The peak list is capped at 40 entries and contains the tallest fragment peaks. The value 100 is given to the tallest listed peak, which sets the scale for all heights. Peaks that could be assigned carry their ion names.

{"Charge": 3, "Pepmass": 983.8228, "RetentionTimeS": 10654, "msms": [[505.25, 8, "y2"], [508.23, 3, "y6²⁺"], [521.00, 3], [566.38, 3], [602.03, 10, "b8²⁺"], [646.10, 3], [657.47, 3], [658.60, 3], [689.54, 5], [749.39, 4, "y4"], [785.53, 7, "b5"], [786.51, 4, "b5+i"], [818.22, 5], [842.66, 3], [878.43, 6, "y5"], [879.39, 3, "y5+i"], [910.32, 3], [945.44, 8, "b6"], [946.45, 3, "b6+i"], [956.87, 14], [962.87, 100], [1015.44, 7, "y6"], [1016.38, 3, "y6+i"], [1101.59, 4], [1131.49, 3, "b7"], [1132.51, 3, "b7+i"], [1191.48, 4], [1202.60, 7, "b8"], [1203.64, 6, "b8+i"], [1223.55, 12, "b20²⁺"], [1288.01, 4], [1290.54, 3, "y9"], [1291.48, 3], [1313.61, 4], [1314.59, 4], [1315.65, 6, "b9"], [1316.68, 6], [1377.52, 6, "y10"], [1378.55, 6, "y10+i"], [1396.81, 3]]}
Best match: (tmt)-NLNTLC(cam)WAIGSISGAM(ox)HEEDEK(tmt) (99%)
PTMs: a TMT 6/10/11-plex tag on the N-terminus, carbamidomethylation on C6, oxidation on M16 and a TMT 6/10/11-plex tag on K22 | Calculated monoisotopic mass: 2948.4414 Da | Cleavages seen: 11 of 21 | Observed mass: 2948.447 Da

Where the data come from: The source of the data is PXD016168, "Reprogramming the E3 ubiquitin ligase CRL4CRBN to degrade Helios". Sampled organism(s): Homo sapiens. Experimental condition: run type: fraction series; strain: Jurkat; material: cells; health: T-cell acute lymphoblastic leukemia cell line; time: 4 hours; tmt channels: vehicle (DMSO) x3, ALV1 1 µM, ALV2 1 µM; fraction: 6. Digest: trypsin. Instrument used: Orbitrap Fusion Lumos. Fragmentation used: CID. Fragment m/z values are accurate only to about 0.5.